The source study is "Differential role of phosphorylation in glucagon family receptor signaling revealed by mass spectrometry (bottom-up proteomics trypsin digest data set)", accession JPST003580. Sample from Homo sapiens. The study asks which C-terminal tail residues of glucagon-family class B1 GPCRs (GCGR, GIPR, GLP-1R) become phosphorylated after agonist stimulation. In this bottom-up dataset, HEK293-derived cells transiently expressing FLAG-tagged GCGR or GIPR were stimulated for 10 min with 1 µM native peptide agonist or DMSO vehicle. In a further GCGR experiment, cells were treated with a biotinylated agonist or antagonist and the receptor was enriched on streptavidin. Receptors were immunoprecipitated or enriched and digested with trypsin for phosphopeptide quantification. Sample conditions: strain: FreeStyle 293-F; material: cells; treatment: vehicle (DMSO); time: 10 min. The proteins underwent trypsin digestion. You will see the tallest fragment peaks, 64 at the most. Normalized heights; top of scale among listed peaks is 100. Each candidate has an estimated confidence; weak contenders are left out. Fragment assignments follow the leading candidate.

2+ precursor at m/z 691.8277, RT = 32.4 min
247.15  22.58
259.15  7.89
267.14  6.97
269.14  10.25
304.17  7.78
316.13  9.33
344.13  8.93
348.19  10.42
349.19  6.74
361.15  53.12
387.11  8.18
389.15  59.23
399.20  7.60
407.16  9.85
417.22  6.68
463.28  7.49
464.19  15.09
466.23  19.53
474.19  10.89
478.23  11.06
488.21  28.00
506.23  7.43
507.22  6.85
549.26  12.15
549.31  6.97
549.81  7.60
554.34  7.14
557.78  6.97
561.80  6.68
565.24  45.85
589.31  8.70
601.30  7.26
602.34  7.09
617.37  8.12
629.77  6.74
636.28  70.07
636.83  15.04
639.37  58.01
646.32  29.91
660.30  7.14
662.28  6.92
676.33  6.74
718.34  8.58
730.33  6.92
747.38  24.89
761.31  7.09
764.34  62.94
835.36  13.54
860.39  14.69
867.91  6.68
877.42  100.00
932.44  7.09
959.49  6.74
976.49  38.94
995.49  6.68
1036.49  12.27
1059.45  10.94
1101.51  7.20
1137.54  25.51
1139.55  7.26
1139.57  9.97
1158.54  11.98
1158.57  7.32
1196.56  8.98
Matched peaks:
m/z 464.19: y(3) +C[+57.0215]ER
m/z 565.24: y(4) +T
m/z 636.28: y(5) +A
m/z 764.34: y(6) +Q
m/z 877.42: y(7) +L
m/z 976.49: y(8) +V
m/z 1139.55: y(9) +Y
m/z 1196.56: y(10) +G
m/z 407.16: b(3) +E[+57.0215]GY
m/z 506.23: b(4) +V
m/z 747.38: b(6) +LQ
m/z 860.39: y(7)-NH3
m/z 389.15: b(3)-H2O
m/z 488.21: b(4)-H2O
m/z 601.30: b(5)-H2O
m/z 730.33: b(6)-NH3
m/z 478.23: a(4)
Possible peptides:
* E[+57.0215]GYVLQATC[+57.0215]ER	40%
* [+57.0215]-EGYVLQATC[+57.0215]ER	30%
These differ only in where the modification sits.